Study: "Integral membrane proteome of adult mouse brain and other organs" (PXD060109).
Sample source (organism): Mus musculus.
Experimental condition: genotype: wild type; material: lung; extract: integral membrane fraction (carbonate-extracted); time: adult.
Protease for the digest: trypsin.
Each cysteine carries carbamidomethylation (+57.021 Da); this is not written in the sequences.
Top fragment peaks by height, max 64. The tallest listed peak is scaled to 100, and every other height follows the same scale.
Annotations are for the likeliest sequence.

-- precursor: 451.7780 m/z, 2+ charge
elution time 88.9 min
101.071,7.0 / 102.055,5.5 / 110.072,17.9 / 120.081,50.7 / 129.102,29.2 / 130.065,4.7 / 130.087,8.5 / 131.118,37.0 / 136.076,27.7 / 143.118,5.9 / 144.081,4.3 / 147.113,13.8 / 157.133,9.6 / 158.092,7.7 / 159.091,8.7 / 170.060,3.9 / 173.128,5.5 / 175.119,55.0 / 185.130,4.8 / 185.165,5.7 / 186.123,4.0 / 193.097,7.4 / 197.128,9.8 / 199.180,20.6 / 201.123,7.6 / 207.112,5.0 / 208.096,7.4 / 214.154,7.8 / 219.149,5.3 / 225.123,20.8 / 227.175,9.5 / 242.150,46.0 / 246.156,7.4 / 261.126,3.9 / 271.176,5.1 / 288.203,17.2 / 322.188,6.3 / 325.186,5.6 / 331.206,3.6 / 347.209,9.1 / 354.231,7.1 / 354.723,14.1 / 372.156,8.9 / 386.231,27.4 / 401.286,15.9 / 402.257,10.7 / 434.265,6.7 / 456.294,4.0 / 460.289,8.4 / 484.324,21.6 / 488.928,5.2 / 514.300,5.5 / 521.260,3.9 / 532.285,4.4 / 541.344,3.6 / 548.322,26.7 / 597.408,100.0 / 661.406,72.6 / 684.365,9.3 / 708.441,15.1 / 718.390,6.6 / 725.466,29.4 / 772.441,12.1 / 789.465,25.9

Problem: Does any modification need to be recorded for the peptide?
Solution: Yes, the peptide has oxidation on M4.

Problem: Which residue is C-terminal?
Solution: Arginine (R)

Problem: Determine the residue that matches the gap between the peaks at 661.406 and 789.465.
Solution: A difference of 128.059 is observed; it matches glutamine (Q), residue mass 128.059.

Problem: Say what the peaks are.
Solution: y1 (175.119); y2 (288.203); y3 (401.286); y4 (548.322); y5 (661.406); y5 2+ (331.206); y6 (789.465); b2 (242.150); y1-NH3 (158.092); y2-NH3 (271.176); y4-CH4SO (484.324); y5-CH4SO (597.408); y6-CH4SO (725.466); y6-NH3 (772.441); b2-NH3 (225.123); a2 (214.154); imm Q (101.071)

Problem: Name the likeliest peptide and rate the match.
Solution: IQIM(ox)LLR (confidence 0.99)

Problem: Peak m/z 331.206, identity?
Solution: m/z 331.206 = y5 2+; the last 5 residues (IMLLR), charge 2+.

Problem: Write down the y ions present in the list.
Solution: y1, y2, y3, y4, y5 and y6.

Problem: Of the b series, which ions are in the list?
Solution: b2.